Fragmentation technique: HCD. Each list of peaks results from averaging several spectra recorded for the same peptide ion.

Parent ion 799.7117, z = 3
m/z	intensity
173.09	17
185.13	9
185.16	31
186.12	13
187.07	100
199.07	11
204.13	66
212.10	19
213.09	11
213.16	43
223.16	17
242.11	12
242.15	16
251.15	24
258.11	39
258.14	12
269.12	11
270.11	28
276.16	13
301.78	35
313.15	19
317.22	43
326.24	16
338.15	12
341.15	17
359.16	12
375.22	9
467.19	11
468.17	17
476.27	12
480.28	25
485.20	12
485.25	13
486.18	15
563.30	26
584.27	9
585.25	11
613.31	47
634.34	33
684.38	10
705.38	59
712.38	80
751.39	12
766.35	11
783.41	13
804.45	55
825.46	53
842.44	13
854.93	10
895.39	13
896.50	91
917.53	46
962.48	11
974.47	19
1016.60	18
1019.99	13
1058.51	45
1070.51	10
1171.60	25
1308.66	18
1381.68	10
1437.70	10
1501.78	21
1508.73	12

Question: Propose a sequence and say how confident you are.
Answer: ADATDNTSLAEHLSETNFYLGK (firm)

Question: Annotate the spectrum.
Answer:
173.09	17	n/a
185.13	9	n/a
185.16	31	n/a
186.12	13	y2-H2O
187.07	100	b2
199.07	11	n/a
204.13	66	y2
212.10	19	n/a
213.09	11	n/a
213.16	43	n/a
223.16	17	n/a
242.11	12	n/a
242.15	16	n/a
251.15	24	n/a
258.11	39	b3
258.14	12	n/a
269.12	11	n/a
270.11	28	n/a
276.16	13	n/a
301.78	35	n/a
313.15	19	n/a
317.22	43	y3
326.24	16	n/a
338.15	12	int. AEH
341.15	17	b4-H2O
359.16	12	b4
375.22	9	n/a
467.19	11	n/a
468.17	17	n/a
476.27	12	n/a
480.28	25	y4
485.20	12	n/a
485.25	13	n/a
486.18	15	n/a
563.30	26	n/a
584.27	9	n/a
585.25	11	n/a
613.31	47	n/a
634.34	33	n/a
684.38	10	n/a
705.38	59	n/a
712.38	80	n/a
751.39	12	n/a
766.35	11	n/a
783.41	13	n/a
804.45	55	n/a
825.46	53	n/a
842.44	13	y7
854.93	10	y15++
895.39	13	n/a
896.50	91	n/a
917.53	46	n/a
962.48	11	y17++
974.47	19	n/a
1016.60	18	n/a
1019.99	13	y18++
1058.51	45	y9
1070.51	10	y19++
1171.60	25	y10
1308.66	18	y11
1381.68	10	n/a
1437.70	10	y12
1501.78	21	n/a
1508.73	12	y13

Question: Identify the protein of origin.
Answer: Lipoprotein NlpI (nlpI, P0AFB1), residues 221 to 242.

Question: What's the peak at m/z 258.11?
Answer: m/z 258.11 represents b3, namely the first 3 residues (ADA), charge 1+.

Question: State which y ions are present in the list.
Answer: y2, y3, y4, y7, y9, y10, y11, y12, y13, y15, y17, y18 and y19.

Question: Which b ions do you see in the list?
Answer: b2, b3 and b4.